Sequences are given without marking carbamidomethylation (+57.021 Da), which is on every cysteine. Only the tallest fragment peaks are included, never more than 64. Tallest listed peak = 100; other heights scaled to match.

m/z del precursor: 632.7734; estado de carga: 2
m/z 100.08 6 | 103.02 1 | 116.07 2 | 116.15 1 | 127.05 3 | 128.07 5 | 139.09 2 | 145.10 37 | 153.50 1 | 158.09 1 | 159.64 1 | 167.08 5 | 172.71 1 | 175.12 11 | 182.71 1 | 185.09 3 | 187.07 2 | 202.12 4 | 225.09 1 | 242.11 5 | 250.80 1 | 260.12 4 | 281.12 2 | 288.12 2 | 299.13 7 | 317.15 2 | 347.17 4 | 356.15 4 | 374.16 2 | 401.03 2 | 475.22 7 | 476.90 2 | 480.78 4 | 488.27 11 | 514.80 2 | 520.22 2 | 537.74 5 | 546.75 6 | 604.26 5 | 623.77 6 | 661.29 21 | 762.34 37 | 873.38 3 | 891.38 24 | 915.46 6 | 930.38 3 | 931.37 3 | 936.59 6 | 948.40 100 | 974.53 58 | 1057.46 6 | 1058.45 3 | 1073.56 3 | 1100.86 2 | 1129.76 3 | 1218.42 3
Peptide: RCWNGQGACR - 75% or something else - 25%
Measured neutral mass: 1263.532 Da
Assigned peaks: y8 948.40, y7 762.34, y1 175.12, b2-18 299.13, a3 475.22, precursor-18(2+) 623.77, b8 930.38, y8-17 931.37, y1-17 158.09

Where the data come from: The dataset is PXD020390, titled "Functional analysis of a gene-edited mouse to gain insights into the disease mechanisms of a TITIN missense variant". Sampled organism(s): Mus musculus. Conditions of this sample: material: heart. Enzyme: trypsin. Instrument | Q Exactive.